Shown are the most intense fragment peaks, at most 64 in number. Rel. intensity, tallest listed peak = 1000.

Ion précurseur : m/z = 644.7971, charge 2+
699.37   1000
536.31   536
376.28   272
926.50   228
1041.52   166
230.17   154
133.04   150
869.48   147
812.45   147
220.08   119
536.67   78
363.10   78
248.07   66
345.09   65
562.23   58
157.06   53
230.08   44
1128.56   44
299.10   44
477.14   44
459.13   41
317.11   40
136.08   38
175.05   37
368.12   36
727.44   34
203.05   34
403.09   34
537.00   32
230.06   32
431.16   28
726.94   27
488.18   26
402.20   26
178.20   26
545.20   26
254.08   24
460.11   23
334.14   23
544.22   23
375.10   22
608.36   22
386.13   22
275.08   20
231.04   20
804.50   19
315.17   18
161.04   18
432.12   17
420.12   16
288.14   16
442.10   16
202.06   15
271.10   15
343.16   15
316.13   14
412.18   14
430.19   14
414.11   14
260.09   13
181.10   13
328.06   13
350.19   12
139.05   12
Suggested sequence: C[+57.0215]SDGGIYC[+57.0215]K[+229.1629] (99%)
Mods: carbamidomethylation on C1, carbamidomethylation on C8 and a TMT 6/10/11-plex tag on K9; Molecular formula: C50[13C]4H86N13[15N]O18S2; Monoisotopic mass: 1287.5790 Da; Precursor error: +0.5 ppm; Bonds covered: 8 of 8; Residues whose order the peaks leave open: none
What each peak is:
699.37   1000 y3
536.31   536 y2
376.28   272 y1
926.50   228 y6
1041.52   166 y7
230.17   154 intact tag
133.04   150 a1
869.48   147 y5
812.45   147 y4
220.08   119 a2
536.67   78 ?
363.10   78 b3
248.07   66 b2
345.09   65 b3-H2O
562.23   58 ?
157.06   53 ?
230.08   44 DGG internal
1128.56   44 y8
299.10   44 ?
477.14   44 b5
459.13   41 b5-H2O
317.11   40 SDGG internal
136.08   38 imm. Y
175.05   37 ?
368.12   36 ?
727.44   34 ?
203.05   34 ?
403.09   34 ?
537.00   32 ?
230.06   32 b2-H2O
431.16   28 ?
726.94   27 ?
488.18   26 ?
402.20   26 ?
178.20   26 ?
545.20   26 ?
254.08   24 ?
460.11   23 ?
334.14   23 ?
544.22   23 ?
375.10   22 ?
608.36   22 ?
386.13   22 ?
275.08   20 ?
231.04   20 ?
804.50   19 ?
315.17   18 ?
161.04   18 ?
432.12   17 ?
420.12   16 b4
288.14   16 ?
442.10   16 ?
202.06   15 ?
271.10   15 ?
343.16   15 DGGI internal
316.13   14 ?
412.18   14 ?
430.19   14 ?
414.11   14 ?
260.09   13 SDG internal
181.10   13 ?
328.06   13 ?
350.19   12 ?
139.05   12 ?

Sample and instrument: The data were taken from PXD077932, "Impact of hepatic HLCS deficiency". The sample was obtained from Mus musculus. Experimental condition: run type: fraction series; material: liver; genotype: Hlcs floxed; time: 24 h fasted; tmt mix: eGFP-injected control and iCre-injected Hlcs liver knockout; fraction: 9. Digestion: trypsin. Mass spectrometer Orbitrap Fusion Lumos, fragmentation HCD.